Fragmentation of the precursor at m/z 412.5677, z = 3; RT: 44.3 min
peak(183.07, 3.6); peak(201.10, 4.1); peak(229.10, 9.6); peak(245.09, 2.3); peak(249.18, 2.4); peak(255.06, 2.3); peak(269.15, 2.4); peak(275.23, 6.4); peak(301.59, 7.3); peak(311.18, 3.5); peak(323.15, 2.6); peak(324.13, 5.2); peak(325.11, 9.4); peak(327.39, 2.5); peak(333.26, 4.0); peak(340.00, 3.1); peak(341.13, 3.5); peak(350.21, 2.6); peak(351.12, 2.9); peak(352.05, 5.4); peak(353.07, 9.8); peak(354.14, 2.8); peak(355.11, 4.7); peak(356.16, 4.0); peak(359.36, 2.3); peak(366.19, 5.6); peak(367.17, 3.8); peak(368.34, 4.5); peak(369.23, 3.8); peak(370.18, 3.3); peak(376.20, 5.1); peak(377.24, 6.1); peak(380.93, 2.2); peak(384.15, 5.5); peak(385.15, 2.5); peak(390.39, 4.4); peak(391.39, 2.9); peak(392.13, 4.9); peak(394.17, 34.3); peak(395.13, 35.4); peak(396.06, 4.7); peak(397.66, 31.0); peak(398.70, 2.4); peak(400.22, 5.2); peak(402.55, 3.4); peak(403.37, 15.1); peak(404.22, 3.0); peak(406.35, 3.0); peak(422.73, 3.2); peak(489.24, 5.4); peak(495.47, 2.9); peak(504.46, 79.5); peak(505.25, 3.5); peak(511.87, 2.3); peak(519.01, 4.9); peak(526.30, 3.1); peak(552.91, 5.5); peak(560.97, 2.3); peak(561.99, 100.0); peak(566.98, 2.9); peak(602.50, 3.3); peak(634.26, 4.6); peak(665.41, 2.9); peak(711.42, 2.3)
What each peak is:
* 275.23 = y2 +KK
* 489.24 = y4 +VD
* 504.46 = y8(2+)
* 561.99 = y9(2+) +D
* 229.10 = b2 +ID
* 392.13 = b3 +Y
* 634.26 = b5 +IE
* 201.10 = a2
Possible identities:
1. IDYIEIVDKK (secure)
Calculated monoisotopic mass: 1234.6809 Da
Cleavages seen: 6 of 9
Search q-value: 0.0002
Observed mass: 1234.681 Da

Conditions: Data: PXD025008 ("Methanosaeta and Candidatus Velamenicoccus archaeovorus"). Sample details: run type: fraction series; organism: Methanosaeta and Candidatus Velamenicoccus archaeovorus (enrichment culture); material: cells; medium: methanogenic medium with limonene as carbon source; extract: 10 000 S pellet (10kS cells); fraction: gel slice 01. Digestion was done with trypsin. Spectra were recorded on LTQ Orbitrap Velos using CID fragmentation. The fragment scans are low resolution (about ±0.5 m/z).